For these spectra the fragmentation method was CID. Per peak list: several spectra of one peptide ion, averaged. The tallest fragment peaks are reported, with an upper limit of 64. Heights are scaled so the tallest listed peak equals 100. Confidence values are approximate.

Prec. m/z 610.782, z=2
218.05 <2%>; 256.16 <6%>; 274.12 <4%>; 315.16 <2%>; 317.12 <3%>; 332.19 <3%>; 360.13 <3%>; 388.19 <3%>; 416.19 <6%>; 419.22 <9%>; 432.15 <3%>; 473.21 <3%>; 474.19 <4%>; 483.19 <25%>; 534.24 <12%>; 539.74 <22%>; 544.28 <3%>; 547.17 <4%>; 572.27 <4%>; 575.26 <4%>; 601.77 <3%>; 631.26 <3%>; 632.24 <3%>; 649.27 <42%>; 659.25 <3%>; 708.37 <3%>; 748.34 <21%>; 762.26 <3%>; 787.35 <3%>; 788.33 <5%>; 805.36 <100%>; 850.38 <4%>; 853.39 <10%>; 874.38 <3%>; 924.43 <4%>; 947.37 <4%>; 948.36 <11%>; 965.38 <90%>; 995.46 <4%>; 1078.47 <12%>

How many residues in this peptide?
The peptide has 12 residues.

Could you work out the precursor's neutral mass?
1219.549 Da, which is the difference m/z − 1.00728 multiplied by 2.

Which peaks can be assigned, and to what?
y3 (332.19) | y4 (419.22) | y5 (534.24) | y6 (649.27) | y7 (748.34) | y8 (805.36) | y9 (965.38) | y9²⁺ (483.19) | y10 (1078.47) | y10²⁺ (539.74) | y11²⁺ (575.26) | b3 (256.16) | b4 (416.19) | b5 (473.21) | b6 (572.27) | y3-NH3 (315.16) | y6-H2O (631.26) | y6-NH3 (632.24) | y8-H2O (787.35) | y8-NH3 (788.33) | y9-H2O (947.37) | y9-NH3 (948.36) | y9-H2O²⁺ (474.19) | a4 (388.19) | a6 (544.28) | parent-H2O²⁺ (601.77) | internal C(+57.02)G (218.05) | internal IC(+57.02) (274.12) | internal C(+57.02)GV (317.12) | internal C(+57.02)GVD (432.15)

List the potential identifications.
AAIC(+57.02)GVDDSQGK
Reliability: 99%
Other possibilities: none in contention